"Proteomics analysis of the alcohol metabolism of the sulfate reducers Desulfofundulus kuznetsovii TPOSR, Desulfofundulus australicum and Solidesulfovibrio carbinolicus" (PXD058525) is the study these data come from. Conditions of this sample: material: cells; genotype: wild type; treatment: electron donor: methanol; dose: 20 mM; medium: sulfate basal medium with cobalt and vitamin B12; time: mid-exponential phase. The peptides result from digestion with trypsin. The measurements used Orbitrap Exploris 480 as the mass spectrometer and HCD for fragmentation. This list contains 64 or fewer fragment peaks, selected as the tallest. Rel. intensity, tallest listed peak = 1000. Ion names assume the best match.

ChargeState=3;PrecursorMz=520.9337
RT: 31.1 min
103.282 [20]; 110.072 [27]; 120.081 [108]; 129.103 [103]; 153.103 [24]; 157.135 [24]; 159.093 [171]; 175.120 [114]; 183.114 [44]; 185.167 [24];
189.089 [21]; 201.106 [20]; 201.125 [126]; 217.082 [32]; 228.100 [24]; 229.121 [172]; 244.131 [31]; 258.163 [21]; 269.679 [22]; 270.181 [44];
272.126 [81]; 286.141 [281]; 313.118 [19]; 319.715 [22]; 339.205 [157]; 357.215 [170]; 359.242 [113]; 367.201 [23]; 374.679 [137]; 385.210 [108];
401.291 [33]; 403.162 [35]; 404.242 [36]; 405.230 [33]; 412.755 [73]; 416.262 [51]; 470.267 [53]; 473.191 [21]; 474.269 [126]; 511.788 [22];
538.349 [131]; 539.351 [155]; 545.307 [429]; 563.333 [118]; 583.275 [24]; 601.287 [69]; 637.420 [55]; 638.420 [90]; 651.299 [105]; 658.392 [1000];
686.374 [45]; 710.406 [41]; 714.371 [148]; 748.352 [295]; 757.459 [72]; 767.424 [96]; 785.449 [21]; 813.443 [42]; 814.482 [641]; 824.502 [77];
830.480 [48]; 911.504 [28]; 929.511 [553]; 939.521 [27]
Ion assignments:
175.120 y1+
405.230 y3+
651.299 y5+
748.352 y6+
374.679 y6++
357.215 b3+
601.287 b5+
714.371 b6+
813.443 b7+
339.205 b3-H2O+
583.275 b5-H2O+
686.374 a6+
785.449 a7+
Peptide call: KLDDELVPMDMVR - 99%
Theoretical neutral mass: 1559.7688 Da
Bonds covered: 7 of 12
Neutral mass: 1559.779 Da
Another precursor seems to contribute: TDWVHLLR (2+, m/z 520.29): b2+ 217.082, y3+ 401.291, b3+ 403.162, y4+ 538.349, y5+ 637.420